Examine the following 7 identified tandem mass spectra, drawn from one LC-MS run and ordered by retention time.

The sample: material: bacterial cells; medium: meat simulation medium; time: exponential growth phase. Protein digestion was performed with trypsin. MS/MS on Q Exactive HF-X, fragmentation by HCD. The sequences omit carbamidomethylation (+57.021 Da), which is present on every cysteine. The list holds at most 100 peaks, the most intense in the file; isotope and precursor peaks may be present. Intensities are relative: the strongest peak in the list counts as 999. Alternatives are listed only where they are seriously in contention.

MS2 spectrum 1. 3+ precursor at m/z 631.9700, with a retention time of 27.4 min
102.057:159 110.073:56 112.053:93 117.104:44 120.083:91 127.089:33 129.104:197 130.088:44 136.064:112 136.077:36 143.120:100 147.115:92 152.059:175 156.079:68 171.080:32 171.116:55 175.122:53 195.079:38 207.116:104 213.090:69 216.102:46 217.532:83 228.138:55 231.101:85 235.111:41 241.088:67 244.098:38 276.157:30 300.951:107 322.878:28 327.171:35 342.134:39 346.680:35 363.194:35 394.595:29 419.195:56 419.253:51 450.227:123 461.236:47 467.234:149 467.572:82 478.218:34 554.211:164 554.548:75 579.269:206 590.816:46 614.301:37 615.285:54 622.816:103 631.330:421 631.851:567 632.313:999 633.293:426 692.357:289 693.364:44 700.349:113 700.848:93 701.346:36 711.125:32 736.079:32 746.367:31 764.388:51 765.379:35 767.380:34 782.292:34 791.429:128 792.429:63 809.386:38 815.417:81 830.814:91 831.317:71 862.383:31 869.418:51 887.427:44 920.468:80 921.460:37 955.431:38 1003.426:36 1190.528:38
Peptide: EETNKQNEEVIESSEK picked at isotope +1 - 98%
Modifications: none
Cleavages seen: 9 of 15
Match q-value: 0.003
Neutral mass: 1892.888 Da (M+1 peak)
Matched peaks:
y6	692.36
y5	579.27
y1-H2O	129.10
a1	102.06
y7	791.43
y4	450.23
y1	147.12
a2	231.10
y8	920.47
b2-H2O	241.09
y7 M+1	792.43
y1-NH3	130.09
y6 M+1	693.36
b3-H2O	342.13
y14-NH3++	809.39
b8-H2O	955.43
y3	363.19
y6++	346.68
y13++	767.38
b8-H2O++	478.22
y2	276.16

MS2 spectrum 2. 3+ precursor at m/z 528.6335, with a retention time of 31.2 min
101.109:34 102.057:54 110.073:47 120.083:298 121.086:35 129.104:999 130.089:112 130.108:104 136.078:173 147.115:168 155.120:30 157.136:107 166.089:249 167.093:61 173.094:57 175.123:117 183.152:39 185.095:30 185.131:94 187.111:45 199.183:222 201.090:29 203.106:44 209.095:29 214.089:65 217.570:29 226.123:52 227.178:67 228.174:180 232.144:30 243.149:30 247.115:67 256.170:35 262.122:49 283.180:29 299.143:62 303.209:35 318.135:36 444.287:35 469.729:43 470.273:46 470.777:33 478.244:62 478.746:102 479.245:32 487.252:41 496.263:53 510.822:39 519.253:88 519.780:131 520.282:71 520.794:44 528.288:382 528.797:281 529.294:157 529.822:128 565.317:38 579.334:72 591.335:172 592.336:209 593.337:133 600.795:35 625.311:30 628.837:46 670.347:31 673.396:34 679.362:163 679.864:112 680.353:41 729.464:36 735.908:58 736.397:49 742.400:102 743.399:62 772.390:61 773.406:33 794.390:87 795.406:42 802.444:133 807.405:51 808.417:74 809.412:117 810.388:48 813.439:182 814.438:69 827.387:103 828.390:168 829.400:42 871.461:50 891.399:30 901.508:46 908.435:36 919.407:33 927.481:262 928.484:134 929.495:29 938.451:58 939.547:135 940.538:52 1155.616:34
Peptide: ILTTDTPGKQPEGVK - 99%
Modifications: none
Error: +13.9 ppm
Cleavages seen: 8 of 14
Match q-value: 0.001
Neutral mass: 1582.879 Da
Matched peaks:
y1-H2O	129.10
a2	199.18
y2-H2O	228.17
y1	147.12
y13++	679.36
y9	939.55
b10-NH3++	519.78
y13++ M+1	679.86
y1-NH3	130.09
y1-H2O M+1	130.11
b10-NH3++ M+1	520.28
b2	227.18
y14++	735.91
E immonium	102.06
y12++	628.84
y9++	470.27
y10++	520.79
y3	303.21
y11	1155.62
K immonium	101.11
y9++ M+1	470.78

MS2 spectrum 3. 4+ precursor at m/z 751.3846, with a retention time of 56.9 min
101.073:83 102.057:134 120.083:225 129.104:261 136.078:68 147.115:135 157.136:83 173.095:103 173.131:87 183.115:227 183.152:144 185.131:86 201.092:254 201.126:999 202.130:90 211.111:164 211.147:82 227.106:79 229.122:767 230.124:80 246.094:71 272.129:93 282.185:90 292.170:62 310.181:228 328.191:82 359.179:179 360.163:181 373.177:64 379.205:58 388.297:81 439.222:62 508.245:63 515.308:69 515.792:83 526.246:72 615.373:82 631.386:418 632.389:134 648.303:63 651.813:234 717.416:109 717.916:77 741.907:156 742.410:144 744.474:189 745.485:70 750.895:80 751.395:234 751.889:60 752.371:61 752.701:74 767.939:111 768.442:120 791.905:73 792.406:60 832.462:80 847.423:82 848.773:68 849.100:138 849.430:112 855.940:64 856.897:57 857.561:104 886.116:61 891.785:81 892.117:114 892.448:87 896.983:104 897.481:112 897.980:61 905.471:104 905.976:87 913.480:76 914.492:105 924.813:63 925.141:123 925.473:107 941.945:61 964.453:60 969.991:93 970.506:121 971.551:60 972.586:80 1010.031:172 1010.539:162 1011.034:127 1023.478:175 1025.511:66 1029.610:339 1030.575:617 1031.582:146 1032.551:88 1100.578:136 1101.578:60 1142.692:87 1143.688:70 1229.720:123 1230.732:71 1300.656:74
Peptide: EVVESYKM(+15.99)PEEETGFSLGDLLGADKLK picked at isotope +2 - 99%
Modifications: oxidation on M8
Cleavages seen: 17 of 26
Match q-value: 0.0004
Neutral mass: 3001.509 Da (M+2 peak)
Matched peaks:
a2	201.13
b2	229.12
y6	631.39
y10	1029.61
y1-H2O	129.10
b3-H2O	310.18
F immonium	120.08
y7	744.47
y19++	1010.03
b2-H2O	211.11
y19++ M+1	1010.54
y23+++ M+1	849.10
y1	147.12
y6 M+1	632.39
a1	102.06
y19++ M+2	1011.03
y12	1229.72
y25+++ M+1	925.14
y15++ M+1	768.44
y24+++ M+1	892.12
y23+++ M+2	849.43
y17++ M+1	897.48
y15++	767.94
y14++	717.42
y25+++ M+2	925.47
y17++	896.98
y8	857.56
a2 M+1	202.13
y11	1142.69
y24+++ M+2	892.45
y12++	615.37
b3	328.19
y3	388.30
y24+++	891.79
b2 M+1	230.12
y16++	832.46
y9	972.59
PE internal	227.11
y14++ M+1	717.92
y12 M+1	1230.73
y11 M+1	1143.69
y10++	515.31
y23+++	848.77
Y immonium	136.08
SLGD internal	373.18
ESYK internal	508.25
y25+++	924.81
YK internal	292.17
b4-H2O	439.22
y17++ M+2	897.98
b8-H2O	964.45
SYK internal	379.21

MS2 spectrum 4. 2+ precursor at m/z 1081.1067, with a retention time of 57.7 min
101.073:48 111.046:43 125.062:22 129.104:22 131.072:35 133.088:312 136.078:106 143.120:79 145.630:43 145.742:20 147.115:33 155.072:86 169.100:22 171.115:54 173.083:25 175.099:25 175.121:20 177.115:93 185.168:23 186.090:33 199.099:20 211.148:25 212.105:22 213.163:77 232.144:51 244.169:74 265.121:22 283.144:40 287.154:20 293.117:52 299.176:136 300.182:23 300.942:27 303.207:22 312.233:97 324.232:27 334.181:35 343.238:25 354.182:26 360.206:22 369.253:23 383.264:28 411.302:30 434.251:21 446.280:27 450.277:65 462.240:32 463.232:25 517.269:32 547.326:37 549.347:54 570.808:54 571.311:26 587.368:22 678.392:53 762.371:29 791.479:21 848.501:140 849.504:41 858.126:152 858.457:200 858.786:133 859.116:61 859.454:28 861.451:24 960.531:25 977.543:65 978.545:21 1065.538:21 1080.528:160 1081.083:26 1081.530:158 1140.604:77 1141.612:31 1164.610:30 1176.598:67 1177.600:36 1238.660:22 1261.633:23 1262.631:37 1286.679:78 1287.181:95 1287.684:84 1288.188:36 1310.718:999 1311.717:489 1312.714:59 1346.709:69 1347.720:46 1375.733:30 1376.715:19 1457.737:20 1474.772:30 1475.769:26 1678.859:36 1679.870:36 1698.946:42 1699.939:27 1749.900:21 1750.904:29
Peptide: IVVVAGFQGLSENGEITTLGR picked at isotope +1 - 90%
Modifications: none
Cleavages seen: 12 of 20
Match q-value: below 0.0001
Neutral mass: 2160.199 Da (M+1 peak)
Matched peaks:
b3	312.23
b2	213.16
y13	1346.71
y11	1176.60
y2	232.14
Q immonium	101.07
y13 M+1	1347.72
y5	547.33
y11 M+1	1177.60
y16 M+1	1679.87
y16	1678.86
b4	411.30
y14	1474.77
y17 M+1	1750.90
y4	446.28
y14 M+1	1475.77
y9	960.53
a2	185.17
y17	1749.90
y1	175.12
y14-NH3	1457.74

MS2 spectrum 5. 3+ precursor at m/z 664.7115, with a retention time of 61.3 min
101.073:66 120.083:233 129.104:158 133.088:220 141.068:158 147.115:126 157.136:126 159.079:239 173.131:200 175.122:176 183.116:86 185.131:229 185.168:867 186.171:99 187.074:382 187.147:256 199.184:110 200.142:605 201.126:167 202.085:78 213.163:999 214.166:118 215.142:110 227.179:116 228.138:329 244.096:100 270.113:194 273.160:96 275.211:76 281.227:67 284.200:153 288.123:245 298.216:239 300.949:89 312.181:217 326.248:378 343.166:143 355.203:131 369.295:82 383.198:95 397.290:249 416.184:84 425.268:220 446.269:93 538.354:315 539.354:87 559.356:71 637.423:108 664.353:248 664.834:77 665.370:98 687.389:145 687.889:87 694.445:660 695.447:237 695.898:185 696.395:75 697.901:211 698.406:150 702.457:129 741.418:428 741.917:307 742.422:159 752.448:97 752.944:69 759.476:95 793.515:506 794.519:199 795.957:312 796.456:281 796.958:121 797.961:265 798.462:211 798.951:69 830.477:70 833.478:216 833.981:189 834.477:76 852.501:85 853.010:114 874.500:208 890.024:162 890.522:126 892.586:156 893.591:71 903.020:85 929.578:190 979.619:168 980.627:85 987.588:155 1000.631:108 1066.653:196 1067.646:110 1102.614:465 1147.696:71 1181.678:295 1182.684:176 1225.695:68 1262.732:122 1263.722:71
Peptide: GETLSIQDFANLSNILKK picked at isotope +1 - 99%
Modifications: none
Cleavages seen: 12 of 17
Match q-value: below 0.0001
Neutral mass: 1991.113 Da (M+1 peak)
Matched peaks:
b2	187.07
y14++	795.96
y14++ M+1	796.46
b3	288.12
a2	159.08
F immonium	120.08
b3-H2O	270.11
y8	929.58
y12++	695.90
y1-H2O	129.10
y12-NH3++	687.39
y6	702.46
y1	147.12
y11	1262.73
y14++ M+2	796.96
y15++ M+1	853.01
y9	1000.63
y13++	752.45
b4-H2O	383.20
y12-NH3++ M+1	687.89
y16++	903.02
y15++	852.50
y2	275.21
y12++ M+1	696.40
y10	1147.70
y13++ M+1	752.94
Q immonium	101.07

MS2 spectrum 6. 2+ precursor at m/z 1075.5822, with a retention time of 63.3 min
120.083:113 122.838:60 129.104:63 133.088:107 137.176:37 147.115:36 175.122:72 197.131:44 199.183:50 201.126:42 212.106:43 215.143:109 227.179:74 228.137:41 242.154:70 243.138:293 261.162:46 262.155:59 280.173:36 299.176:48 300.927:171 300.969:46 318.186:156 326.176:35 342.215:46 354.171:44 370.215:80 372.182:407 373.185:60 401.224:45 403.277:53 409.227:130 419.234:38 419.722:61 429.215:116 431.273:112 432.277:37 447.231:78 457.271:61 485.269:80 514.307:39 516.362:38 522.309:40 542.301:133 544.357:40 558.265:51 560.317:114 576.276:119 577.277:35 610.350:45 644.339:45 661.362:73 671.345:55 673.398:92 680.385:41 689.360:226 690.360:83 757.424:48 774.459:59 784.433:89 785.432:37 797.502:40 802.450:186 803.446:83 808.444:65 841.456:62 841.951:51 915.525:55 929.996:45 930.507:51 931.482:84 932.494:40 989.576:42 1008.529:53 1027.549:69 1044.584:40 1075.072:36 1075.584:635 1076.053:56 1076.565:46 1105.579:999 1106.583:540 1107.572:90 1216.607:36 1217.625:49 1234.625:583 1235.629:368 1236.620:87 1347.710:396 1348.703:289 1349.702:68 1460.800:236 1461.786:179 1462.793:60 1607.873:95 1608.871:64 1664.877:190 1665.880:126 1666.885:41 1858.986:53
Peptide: LEEIGFLIEPAEQSAIFSR picked at isotope +1 - 99%
Modifications: none
Cleavages seen: 15 of 18
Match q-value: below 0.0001
Neutral mass: 2149.150 Da (M+1 peak)
Matched peaks:
y10	1105.58
y11	1234.63
y10 M+1	1106.58
b3	372.18
y12	1347.71
y11 M+1	1235.63
b2	243.14
y12 M+1	1348.70
y13	1460.80
b6	689.36
y15	1664.88
b7	802.45
IGF internal	318.19
y3	409.23
y15 M+1	1665.88
F immonium	120.08
IGFL internal	431.27
a2	215.14
y14	1607.87
b7-H2O	784.43
b6 M+1	690.36
b7 M+1	803.45
b4	485.27
EIGF internal	447.23
LI internal	227.18
a6	661.36
y1	175.12
y12 M+2	1349.70
y7	808.44
y14 M+1	1608.87
a4	457.27
b3 M+1	373.19
y2	262.16
b6-H2O	671.35
b8	915.53
y9	1008.53
LI-CO internal	199.18
FL internal	261.16
b3-H2O	354.17
y6	680.39
y15 M+2	1666.89
y4	522.31
b9	1044.58
SAIF internal	419.23
b7-H2O M+1	785.43
IGFL internal M+1	432.28
y11-H2O	1216.61

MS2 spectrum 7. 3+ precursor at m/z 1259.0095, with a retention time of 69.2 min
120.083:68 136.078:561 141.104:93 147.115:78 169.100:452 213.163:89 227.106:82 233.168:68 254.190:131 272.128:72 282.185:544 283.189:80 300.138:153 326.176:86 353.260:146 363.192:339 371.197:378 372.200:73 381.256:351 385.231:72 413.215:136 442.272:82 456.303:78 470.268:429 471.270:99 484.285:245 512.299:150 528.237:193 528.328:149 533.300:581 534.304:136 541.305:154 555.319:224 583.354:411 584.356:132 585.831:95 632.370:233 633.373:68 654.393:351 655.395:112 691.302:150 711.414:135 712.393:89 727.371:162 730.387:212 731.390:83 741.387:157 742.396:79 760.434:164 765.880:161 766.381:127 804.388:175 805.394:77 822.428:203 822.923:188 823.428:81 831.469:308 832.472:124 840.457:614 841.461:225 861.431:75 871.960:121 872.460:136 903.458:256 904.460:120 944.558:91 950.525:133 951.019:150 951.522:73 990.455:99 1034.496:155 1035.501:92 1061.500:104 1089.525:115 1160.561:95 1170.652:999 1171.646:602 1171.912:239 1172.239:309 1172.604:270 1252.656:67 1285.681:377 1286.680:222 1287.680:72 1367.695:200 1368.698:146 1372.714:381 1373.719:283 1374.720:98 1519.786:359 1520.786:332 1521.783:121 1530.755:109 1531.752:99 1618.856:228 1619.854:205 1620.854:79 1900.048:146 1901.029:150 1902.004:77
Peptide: VAAEVIAGEPSEVDYIVMPAIVFSDPEIAQVGLSEK picked at isotope +2 - 99%
Modifications: none
Cleavages seen: 22 of 35
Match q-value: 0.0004
Neutral mass: 3774.007 Da (M+2 peak)
Matched peaks:
y11	1170.65
b9	840.46
y11 M+1	1171.65
y5	533.30
Y immonium	136.08
PAI internal	282.19
PA internal	169.10
b5	470.27
b6	583.35
y13	1372.71
b4	371.20
y12	1285.68
y14	1519.79
PAIV internal	381.26
b7	654.39
y3	363.19
y14 M+1	1520.79
y8	831.47
y13 M+1	1373.72
y6	632.37
y15	1618.86
b9 M+1	841.46
y12 M+1	1286.68
y15 M+1	1619.85
b14	1367.70
PSEVD internal	528.24
y7	760.43
y18++ M+1	951.02
PSEVDY internal	691.30
PAIVF internal	528.33
y18	1900.05
b14 M+1	1368.70
y5 M+1	534.30
b8	711.41
y18++	950.53
b6 M+1	584.36
y8 M+1	832.47
y14 M+2	1521.78
b7 M+1	655.40
b15	1530.76
b15 M+1	1531.75
b5 M+1	471.27
y13 M+2	1374.72
y11++	585.83
PA-CO internal	141.10
y9	944.56
VI internal	213.16
EP internal	227.11
a5	442.27
PAI internal M+1	283.19
y15 M+2	1620.85
y1	147.12
b4 M+1	372.20
y18++ M+2	951.52
AAE internal	272.13
y12 M+2	1287.68
y6 M+1	633.37
F immonium	120.08
b13	1252.66